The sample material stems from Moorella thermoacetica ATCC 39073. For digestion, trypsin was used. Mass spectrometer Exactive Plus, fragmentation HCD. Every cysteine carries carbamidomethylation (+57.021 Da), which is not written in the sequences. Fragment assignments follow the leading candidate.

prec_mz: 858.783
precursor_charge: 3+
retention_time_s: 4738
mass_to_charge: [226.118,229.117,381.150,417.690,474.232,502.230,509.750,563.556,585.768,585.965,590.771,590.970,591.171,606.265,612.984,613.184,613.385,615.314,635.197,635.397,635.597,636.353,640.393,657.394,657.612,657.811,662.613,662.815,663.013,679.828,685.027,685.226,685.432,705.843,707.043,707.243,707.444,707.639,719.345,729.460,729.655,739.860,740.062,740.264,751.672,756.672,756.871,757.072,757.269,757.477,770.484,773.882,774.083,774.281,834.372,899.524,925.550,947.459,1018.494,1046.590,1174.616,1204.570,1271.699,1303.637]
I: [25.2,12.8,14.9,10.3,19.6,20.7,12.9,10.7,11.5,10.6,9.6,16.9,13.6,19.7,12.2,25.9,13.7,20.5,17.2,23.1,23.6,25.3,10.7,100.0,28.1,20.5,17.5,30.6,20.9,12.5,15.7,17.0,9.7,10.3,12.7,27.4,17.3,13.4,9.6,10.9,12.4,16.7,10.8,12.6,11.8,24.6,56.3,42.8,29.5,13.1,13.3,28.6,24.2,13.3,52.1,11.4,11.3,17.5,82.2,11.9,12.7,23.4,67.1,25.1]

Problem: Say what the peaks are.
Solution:
657.394 y6+
770.484 y7+ +I
899.524 y8+ +E
1046.590 y9+ +F
1271.699 y12+ +PGA
636.353 y12++
381.150 b4+
606.265 b7+ +PGA
719.345 b8+ +I
834.372 b9+ +D
417.690 b9++
947.459 b10+ +I
474.232 b10++
1018.494 b11+ +A
509.750 b11++
1204.570 b12+ +W
1303.637 b13+ +V
226.118 int. PGA
502.230 int. PGAFE
615.314 int. PGAFEI

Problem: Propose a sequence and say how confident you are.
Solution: HGADPGAIDIAWVPGAFEIPLTAQK - confident, 99%